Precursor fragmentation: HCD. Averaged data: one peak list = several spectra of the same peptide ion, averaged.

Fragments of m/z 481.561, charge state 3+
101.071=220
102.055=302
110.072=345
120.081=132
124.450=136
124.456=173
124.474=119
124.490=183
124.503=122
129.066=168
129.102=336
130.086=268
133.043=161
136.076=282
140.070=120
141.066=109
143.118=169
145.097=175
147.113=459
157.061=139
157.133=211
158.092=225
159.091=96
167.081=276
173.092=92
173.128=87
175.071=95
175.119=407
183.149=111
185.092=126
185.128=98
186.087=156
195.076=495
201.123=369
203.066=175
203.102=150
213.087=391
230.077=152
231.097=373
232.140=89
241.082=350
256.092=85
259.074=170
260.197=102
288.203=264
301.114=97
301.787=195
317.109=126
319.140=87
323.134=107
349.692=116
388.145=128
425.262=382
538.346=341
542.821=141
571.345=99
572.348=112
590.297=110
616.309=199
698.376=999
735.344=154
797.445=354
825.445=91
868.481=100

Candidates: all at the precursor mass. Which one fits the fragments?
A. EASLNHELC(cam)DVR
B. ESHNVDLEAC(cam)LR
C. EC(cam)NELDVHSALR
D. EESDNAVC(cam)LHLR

Answer: D
Matched b and y ion counts: 1 for A, 2 for B, 3 for C and 8 for D.

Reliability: 0.99
Labelled peaks: a1 at 102.055, imm H at 110.072, imm C(cam) at 133.043, y1-NH3 at 158.092, y1 at 175.119, a2 at 231.097, b2-H2O at 241.082, y2 at 288.203, int. DNA at 301.114, int. SDN at 317.109, y5++ at 349.692, int. SDNA at 388.145, y3 at 425.262, y4 at 538.346, y5 at 698.376, y6 at 797.445, y7 at 868.481